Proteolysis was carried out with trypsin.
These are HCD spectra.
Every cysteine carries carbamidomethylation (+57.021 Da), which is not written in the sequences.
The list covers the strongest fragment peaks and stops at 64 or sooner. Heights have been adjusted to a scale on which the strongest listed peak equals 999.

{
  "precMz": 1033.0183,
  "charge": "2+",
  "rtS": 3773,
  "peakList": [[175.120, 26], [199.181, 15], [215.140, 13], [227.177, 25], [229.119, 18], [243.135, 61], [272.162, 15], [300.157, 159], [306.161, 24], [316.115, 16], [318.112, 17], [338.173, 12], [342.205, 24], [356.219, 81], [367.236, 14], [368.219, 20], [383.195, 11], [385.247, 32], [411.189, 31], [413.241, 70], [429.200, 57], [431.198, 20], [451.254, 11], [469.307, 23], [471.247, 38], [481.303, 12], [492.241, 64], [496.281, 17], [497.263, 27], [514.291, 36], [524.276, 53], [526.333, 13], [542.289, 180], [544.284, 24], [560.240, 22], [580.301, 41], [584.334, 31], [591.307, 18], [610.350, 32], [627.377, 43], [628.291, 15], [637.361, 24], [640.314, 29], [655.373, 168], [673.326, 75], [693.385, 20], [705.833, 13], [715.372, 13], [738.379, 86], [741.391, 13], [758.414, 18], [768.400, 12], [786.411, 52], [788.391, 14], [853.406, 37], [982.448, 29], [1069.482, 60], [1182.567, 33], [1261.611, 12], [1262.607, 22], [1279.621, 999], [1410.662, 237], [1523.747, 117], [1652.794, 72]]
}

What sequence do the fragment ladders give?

From precursor m/z 1033.0183 and charge 2+, the neutral mass comes to 2064.022 Da.

y ions in order from the C-terminus, measured from water plus a proton (19.018):
y1 175.120: +156.102 = R
y2 306.161: +131.041 = M
y3 492.241: +186.080 = W
y4 591.307: +99.066 = V
y5 738.379: +147.072 = F
y6 853.406: +115.027 = D
y7 982.448: +129.042 = E
y8 1069.482: +87.034 = S
y9 1182.567: +113.085 = L/I
y10 1279.621: +97.054 = P
y11 1410.662: +131.041 = M
y12 1523.747: +113.085 = L/I
y13 1652.794: +129.047 = E
Interval from the last y ion to the full peptide (MH+): 412.24 = an open gap

b ladder, read from the N-terminal end, beginning with a proton (1.007):
b? 300.157: +299.150 = a gap that could be L/I + W
b? 413.241: +113.084 = L/I
b? 542.289: +129.048 = E
b? 655.373: +113.084 = L/I
b? 786.411: +131.038 = M

Putting the steps together: <gap 299.150>LELMPLSEDFVWMR. This is not a full sequence. Leu and Ile weigh the same, so both are written L.

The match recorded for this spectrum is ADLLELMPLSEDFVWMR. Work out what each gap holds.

ADL weighs 299.148, for the gap of 299.150.
Its calculated mass is 2064.006 Da, and the precursor gives 2064.022.

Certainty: firm
Assignments:
| m/z | ion |
|---|---|
| 175.120 | y1 |
| 306.161 | y2 |
| 492.241 | y3 |
| 591.307 | y4 |
| 738.379 | y5 |
| 853.406 | y6 |
| 982.448 | y7 |
| 1069.482 | y8 |
| 1182.567 | y9 |
| 1279.621 | y10 |
| 640.314 | y10^2+ |
| 1410.662 | y11 |
| 705.833 | y11^2+ |
| 1523.747 | y12 |
| 1652.794 | y13 |
| 300.157 | b3 |
| 413.241 | b4 |
| 542.289 | b5 |
| 655.373 | b6 |
| 786.411 | b7 |
| 1261.611 | y10-H2O |
| 524.276 | b5-H2O |
| 637.361 | b6-H2O |
| 768.400 | b7-H2O |
| 272.162 | a3 |
| 385.247 | a4 |
| 514.291 | a5 |
| 627.377 | a6 |
| 758.414 | a7 |
| 199.181 | LL-CO internal |
| 215.140 | LE-CO internal |
| 227.177 | LL internal |
| 229.119 | DL internal |
| 243.135 | LE internal |
| 342.205 | DLL internal |
| 356.219 | LLE internal |
| 469.307 | LLEL internal |
| 471.247 | DLLE internal |